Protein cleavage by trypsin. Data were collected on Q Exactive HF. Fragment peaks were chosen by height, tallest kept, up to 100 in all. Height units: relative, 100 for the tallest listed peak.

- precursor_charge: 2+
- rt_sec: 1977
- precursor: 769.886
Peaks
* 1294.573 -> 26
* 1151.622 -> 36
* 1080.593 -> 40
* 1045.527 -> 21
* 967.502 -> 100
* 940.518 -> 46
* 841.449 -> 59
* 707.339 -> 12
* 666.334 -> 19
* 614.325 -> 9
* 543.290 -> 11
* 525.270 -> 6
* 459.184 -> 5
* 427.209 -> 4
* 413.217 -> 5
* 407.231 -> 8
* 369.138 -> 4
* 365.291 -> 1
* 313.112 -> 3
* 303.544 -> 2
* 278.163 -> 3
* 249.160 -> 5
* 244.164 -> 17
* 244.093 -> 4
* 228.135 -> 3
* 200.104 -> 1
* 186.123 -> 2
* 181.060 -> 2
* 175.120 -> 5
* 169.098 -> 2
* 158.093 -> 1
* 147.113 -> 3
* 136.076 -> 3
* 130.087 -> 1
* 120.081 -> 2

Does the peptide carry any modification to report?
No, there is none to report.

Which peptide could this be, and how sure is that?
GADGSAISTLTGTYPK, probability 99%

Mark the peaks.
130.09 → y1-NH3
136.08 → Y immonium
147.11 → y1
244.09 → b3
244.16 → y2
407.23 → y3
459.18 → b6
666.33 → y6
967.50 → y9
1080.59 → y10
1151.62 → y11